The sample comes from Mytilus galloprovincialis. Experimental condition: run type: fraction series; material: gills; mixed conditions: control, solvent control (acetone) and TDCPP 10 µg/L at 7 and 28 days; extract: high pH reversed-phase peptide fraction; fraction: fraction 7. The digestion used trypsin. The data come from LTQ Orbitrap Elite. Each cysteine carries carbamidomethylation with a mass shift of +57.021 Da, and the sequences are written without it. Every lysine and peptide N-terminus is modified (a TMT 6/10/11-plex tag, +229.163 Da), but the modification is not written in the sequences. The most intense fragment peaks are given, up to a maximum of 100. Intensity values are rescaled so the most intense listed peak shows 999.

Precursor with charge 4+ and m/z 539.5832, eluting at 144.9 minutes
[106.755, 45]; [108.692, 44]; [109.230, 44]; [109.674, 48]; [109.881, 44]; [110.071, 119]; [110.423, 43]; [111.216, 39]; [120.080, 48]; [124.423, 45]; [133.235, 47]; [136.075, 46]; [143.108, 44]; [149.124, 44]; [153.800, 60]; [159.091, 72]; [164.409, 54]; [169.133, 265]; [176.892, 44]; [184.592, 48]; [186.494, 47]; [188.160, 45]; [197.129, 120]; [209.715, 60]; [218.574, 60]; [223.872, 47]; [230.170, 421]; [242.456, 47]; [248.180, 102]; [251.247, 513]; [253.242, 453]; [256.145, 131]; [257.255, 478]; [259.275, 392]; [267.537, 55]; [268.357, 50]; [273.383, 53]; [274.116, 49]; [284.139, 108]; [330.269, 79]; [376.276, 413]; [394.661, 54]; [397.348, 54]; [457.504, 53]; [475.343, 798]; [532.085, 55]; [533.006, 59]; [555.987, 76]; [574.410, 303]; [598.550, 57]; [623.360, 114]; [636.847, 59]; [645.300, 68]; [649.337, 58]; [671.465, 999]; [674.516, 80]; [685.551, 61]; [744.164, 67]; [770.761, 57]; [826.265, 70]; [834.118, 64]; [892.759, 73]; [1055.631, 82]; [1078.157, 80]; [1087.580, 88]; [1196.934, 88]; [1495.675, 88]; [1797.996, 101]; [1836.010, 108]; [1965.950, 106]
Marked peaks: [(159.091, "Imm-W"), (230.170, "intact tag"), (376.276, "y1"), (475.343, "y2"), (574.410, "y3"), (636.847, "b7 2+"), (671.465, "y4"), (1078.157, "parent 2+")]
Best candidate: TDEGKPWVLPVVK, probability 0.90
Modifications: only the fixed ones; Backbone bonds with an ion: 5 of 12; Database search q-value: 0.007; Protein: aspartate transaminase (MGAL_10B042773, A0A8B6GLQ5); Position in protein: 41-53; Protein's organism: Mytilus galloprovincialis; Measured neutral mass: 2154.304 Da